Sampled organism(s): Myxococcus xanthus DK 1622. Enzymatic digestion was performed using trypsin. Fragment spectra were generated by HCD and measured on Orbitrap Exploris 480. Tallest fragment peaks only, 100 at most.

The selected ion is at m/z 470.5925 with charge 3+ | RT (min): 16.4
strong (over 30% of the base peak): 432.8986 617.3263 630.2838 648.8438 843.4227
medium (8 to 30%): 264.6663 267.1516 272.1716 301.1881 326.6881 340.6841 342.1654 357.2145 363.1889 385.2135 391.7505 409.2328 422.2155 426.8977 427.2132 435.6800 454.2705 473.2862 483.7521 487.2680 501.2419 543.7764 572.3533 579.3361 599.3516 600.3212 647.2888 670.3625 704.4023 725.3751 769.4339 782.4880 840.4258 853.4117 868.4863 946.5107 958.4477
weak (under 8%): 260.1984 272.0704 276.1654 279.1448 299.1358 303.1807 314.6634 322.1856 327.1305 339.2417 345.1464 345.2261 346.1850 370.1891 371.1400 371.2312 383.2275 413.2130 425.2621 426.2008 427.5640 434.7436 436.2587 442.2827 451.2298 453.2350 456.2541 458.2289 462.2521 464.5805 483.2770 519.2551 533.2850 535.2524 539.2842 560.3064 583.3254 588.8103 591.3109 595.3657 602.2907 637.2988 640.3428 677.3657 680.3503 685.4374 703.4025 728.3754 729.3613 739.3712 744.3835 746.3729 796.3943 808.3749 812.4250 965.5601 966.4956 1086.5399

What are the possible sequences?
LPLKDPEGGENLK
Confidence: confident, 99%

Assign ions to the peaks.
y2 = 260.1984; PLK internal = 339.2417; y3-NH3 = 357.2145; y8-H2O(2+) = 413.2130; y8(2+) = 422.2155; y12(3+) = 432.8986; PLKD internal = 454.2705; y10(2+) = 543.7764; y5 = 560.3064; y11-H2O(2+) = 591.3109; y11(2+) = 600.3212; y6 = 617.3263; y12(2+) = 648.8438; y7 = 746.3729; y8 = 843.4227; y9 = 958.4477; y10 = 1086.5399